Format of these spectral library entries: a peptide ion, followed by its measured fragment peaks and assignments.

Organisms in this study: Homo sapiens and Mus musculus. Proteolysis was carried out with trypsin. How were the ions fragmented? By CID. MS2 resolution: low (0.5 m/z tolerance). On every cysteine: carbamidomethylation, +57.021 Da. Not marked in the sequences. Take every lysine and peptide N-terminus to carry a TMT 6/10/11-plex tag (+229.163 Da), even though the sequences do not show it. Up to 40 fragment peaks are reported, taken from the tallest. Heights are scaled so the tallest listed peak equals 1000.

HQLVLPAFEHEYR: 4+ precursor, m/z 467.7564
248.06[341] = b2++
248.91[80]
290.74[318]
302.51[148] = y4++
303.21[65]
304.62[633] = b3++
338.05[197] = y2+
339.10[80]
340.11[169]
340.86[66]
350.27[143] = y8+++
354.29[647] = b4++
367.10[340] = b1+
367.97[81] = b1+ M+1
376.14[71]
387.93[77] = y9+++
410.97[273] = b5++
434.78[715]
439.23[72]
441.06[129] = y6++
444.56[88]
448.55[90]
449.89[172]
451.88[98]
453.49[304]
459.07[382] = b6++
462.13[155]
463.59[215]
495.36[820]
505.21[70]
510.93[115]
524.65[1000] = y8++
525.54[845]
532.79[124]
581.65[923] = y9++
604.19[109] = y4+
608.25[103] = b3+
631.12[828] = y10++
687.83[71] = y11++
707.41[101] = b4+
Assignment confidence: secure, 99%

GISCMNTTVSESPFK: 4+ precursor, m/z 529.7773
310.79[799] = y3++
354.06[60]
376.17[201] = y1+
377.05[60] = y1+ M+1
446.99[44]
462.84[53]
484.31[51]
487.27[44] = b3+
494.09[76]
497.54[151] = b7++
499.65[54]
511.90[126] = y7++
514.04[83]
515.51[68]
516.41[66]
517.58[85]
519.91[65]
520.90[1000]
523.13[170] = y2+
524.46[73]
547.88[71]
562.44[125] = y8++
575.15[80]
588.17[82] = b9-H2O++
597.24[86] = b9++
612.53[66]
613.82[46]
620.26[77] = y3+
647.16[76] = b4+
648.35[49]
669.76[100] = y10++
670.53[62]
696.35[72]
730.88[207]
731.66[124]
735.39[49] = y11++
739.59[147]
740.46[343]
749.04[201] = b12++
770.06[51]
Assignment confidence: secure, 99%